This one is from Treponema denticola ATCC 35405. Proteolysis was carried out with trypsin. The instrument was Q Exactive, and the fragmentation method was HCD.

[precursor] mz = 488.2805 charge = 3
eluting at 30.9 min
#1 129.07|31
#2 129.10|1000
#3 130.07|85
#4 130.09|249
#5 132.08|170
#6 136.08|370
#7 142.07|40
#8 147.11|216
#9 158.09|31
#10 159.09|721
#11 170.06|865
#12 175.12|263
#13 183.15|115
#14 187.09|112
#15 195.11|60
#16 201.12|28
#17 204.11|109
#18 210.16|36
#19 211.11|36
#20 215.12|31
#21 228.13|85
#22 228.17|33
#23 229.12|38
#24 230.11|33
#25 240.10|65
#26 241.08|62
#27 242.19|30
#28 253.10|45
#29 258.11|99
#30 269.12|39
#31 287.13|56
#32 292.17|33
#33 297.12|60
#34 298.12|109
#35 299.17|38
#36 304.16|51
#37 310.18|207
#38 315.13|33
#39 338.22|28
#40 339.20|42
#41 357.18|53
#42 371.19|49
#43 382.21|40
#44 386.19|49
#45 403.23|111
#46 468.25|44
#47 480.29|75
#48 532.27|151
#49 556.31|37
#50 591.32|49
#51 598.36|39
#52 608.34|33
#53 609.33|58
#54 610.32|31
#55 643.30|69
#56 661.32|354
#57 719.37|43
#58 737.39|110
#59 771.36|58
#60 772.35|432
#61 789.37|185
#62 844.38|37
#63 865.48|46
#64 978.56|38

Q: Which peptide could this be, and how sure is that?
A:
  KVQELKEQGLYK - confident

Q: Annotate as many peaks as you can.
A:
129.10	y1-H2O
136.08	Imm-Y
130.09	y1-NH3
147.11	y1
310.18	y2
737.39	y6
480.29	y4
297.12	int(EQG-H2O)
609.33	y10-H2O++
357.18	int(VQE)
591.32	y5-NH3
371.19	int(QEL)
865.48	y7
468.25	b4-NH3
719.37	y6-H2O
339.20	b3-NH3
598.36	b5
299.17	int(QGL)
978.56	y8
210.16	b2-H2O
228.17	b2
315.13	int(EQG)
292.17	y2-H2O
608.34	y5
338.22	b3-H2O
Likely interfering peptide: WQEEVER (2+, m/z 488.23): y1 175.12, y2 304.16, y3 403.23, y4 532.27, y5 661.32, y6 789.37